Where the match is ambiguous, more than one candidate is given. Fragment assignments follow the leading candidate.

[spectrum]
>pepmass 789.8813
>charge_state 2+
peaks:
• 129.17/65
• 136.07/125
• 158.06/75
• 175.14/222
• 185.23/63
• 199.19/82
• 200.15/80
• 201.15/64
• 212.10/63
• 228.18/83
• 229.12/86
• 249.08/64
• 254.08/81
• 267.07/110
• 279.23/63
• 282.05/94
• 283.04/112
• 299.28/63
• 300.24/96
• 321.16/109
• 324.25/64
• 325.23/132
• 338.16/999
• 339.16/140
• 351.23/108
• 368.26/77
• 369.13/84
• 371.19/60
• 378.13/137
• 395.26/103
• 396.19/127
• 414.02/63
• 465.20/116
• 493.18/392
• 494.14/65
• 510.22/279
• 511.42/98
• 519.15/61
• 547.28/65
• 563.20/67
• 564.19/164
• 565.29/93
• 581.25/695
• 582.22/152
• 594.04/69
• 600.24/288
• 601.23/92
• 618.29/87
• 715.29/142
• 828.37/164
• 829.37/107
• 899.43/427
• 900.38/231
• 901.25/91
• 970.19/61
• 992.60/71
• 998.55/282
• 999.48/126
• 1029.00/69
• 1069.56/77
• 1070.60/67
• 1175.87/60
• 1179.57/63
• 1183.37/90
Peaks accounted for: 175.14 y1 +R; 338.16 y2 +Y; 600.24 y4 +FD; 715.29 y5 +D; 828.37 y6 +L; 899.43 y7 +A; 998.55 y8 +V; 1069.56 y9 +A; 282.05 b3 +(-nh3)-QGL; 396.19 b4 +N; 510.22 b5 +N; 581.25 b6 +A; 158.06 y1-NH3; 321.16 y2-NH3; 378.13 b4-H2O; 493.18 b5-NH3; 563.20 b6-H2O; 564.19 b6-NH3; 254.08 a3; 368.26 a4; 136.07 immonium Y; 494.14 b5-NH3 13C; 511.42 b5 13C; 601.23 y4 13C; 829.37 y6 13C; 900.38 y7 13C; 999.48 y8 13C
Likeliest peptide: (-nh3)-QGLNNAVALDFDYR
ID confidence: 0.99
Mods: ammonia loss on the N-terminus | Chemical formula: C70H103N19O23 | Theoretical neutral mass: 1577.7474 Da | Precursor mass error: +0.4 ppm | Intensity explained: 65% | Bonds covered: 10 of 13 | Taxon: Mus musculus

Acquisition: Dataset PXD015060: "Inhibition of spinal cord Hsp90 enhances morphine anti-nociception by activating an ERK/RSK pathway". The sample analysed here came from Mus musculus. Sample conditions: material: spinal cord lysate; extract: SDS-PAGE gel slice, in-gel trypsin digest. Instrument for these spectra: Orbitrap Fusion Lumos. Expect fragment mass errors of up to 0.5 m/z.